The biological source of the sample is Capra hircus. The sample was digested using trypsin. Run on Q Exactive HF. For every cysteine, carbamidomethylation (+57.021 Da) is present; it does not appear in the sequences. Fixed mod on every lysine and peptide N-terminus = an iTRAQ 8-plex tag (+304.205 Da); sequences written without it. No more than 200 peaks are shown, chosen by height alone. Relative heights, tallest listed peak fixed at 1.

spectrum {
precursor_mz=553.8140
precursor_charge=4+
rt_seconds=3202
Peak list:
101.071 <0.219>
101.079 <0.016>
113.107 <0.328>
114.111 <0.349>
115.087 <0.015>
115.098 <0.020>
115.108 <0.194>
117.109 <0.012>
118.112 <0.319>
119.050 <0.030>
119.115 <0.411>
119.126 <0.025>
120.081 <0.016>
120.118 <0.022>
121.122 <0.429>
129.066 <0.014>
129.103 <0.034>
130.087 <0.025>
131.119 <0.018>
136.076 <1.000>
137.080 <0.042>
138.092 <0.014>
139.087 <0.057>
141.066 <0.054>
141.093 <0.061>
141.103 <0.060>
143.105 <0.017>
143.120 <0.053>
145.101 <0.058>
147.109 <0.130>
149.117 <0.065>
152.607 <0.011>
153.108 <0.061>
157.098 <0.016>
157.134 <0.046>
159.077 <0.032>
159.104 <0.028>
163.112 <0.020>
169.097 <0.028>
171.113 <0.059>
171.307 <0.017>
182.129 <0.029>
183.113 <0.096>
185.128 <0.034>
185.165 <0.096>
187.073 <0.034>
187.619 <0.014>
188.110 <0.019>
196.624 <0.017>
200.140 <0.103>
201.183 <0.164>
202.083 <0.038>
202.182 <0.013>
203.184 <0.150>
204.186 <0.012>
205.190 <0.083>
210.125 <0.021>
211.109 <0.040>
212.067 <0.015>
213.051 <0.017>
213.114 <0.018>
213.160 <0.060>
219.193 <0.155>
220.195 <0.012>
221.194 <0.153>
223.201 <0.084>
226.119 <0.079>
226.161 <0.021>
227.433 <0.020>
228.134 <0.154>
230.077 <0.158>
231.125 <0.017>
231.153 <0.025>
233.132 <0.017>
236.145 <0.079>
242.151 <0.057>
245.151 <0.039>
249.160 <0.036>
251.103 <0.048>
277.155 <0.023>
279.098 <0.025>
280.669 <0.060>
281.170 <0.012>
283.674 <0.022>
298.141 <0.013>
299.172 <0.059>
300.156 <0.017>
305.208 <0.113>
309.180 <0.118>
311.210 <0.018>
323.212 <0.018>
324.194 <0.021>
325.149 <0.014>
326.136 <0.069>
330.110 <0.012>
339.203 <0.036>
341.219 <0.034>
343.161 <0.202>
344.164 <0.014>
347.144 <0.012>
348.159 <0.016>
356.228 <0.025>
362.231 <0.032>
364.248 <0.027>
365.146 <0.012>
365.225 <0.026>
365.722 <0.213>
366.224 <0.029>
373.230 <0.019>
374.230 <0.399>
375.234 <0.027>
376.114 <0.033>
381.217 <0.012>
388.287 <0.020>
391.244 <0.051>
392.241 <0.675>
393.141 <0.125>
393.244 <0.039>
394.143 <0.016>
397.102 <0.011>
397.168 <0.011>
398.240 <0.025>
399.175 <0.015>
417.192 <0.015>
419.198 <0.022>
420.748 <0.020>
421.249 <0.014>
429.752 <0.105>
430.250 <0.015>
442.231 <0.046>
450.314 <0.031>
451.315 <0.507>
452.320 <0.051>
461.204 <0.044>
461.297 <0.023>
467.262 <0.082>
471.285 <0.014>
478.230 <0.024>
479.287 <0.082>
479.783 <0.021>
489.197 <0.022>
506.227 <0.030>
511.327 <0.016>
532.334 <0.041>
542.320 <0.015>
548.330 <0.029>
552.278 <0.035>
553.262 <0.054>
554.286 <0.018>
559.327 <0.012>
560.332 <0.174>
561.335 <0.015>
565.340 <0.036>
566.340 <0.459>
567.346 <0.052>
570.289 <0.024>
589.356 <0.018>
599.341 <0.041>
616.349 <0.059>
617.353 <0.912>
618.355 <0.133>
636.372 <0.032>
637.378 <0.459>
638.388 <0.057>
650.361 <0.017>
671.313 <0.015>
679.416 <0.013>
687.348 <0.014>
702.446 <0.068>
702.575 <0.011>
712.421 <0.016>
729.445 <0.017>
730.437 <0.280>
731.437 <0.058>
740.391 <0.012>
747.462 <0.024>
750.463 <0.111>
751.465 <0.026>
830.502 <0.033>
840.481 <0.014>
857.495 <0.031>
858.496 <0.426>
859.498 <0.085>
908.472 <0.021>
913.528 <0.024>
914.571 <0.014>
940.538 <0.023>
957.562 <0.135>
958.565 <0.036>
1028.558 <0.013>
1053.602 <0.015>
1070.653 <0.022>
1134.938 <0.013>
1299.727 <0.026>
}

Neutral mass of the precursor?
Using (m/z − 1.00728) × 4, the mass is 2211.227 Da.

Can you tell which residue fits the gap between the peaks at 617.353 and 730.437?
Observed 113.084, residue mass 113.084, matched to leucine or isoleucine (L/I).

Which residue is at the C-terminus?
Lysine, i.e. K.

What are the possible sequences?
1. SPAGLQVLNDYLADK	very strong, 99%

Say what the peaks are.
Y immonium = 136.076 | b4 = 617.353 | b1 = 392.241 | y1 = 451.315 | y2 = 566.340 | y3 = 637.378 | reporter ion = 121.122 | b6 = 858.496 | reporter ion = 119.115 | reporter ion = 114.111 | reporter ion = 113.107 | reporter ion = 118.112 | b5 = 730.437 | Q immonium = 101.071 | int(LND) = 343.161 | reporter ion = 115.108 | b3 = 560.332 | int(ND) = 230.077 | int(QV) = 228.134 | b7 = 957.562 | b4 13C = 618.355 | int(NDY) = 393.141 | whole tag = 305.208 | y4 = 750.463 | int(QV-CO) = 200.140 | int(VL-CO) = 185.165 | b6 13C = 859.498 | int(PAGLQ) = 467.262 | int(PAG) = 226.119 | a5 = 702.446 | int(VL) = 213.160 | int(PA-CO) = 141.103 | int(GL) = 171.113 | int(GLQ) = 299.172 | b5 13C = 731.437 | y3 13C = 638.388 | int(LQ) = 242.151 | y2 13C = 567.346 | y1 13C = 452.320 | int(DY-CO) = 251.103 | int(VLND) = 442.231 | int(LA-CO) = 157.134 | Y immonium 13C = 137.080 | a3 = 532.334 | b4-H2O = 599.341 | b1 13C = 393.244 | int(ND-CO) = 202.083 | b7 13C = 958.565 | int(PAGL) = 339.203 | int(YL-CO) = 249.160 | int(AD) = 187.073 | int(LQV) = 341.219 | int(LA) = 185.128 | a6 = 830.502 | int(AD-CO) = 159.077 | y2-H2O = 548.330 | int(PA) = 169.097 | a1 = 364.248 | b10 = 1299.727 | y4 13C = 751.465 | int(GLQV) = 398.240 | int(DY) = 279.098 | y5 = 913.528 | int(YL) = 277.155 | b7-NH3 = 940.538 | a2 = 461.297 | reporter ion = 120.118 | y2(2+) = 283.674 | b8 = 1070.653 | y1(2+) = 226.161 | a4 = 589.356 | int(LAD) = 300.156 | int(NDY) 13C = 394.143 | b5-H2O = 712.421 | b3 13C = 561.335 | b3-H2O = 542.320 | int(AG) = 129.066 | int(LND) 13C = 344.164 | b2-H2O = 471.285 | b6-H2O = 840.481 | y6 = 1028.558 | reporter ion = 117.109

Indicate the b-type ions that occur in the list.
b1, b3, b4, b5, b6, b7, b8 and b10.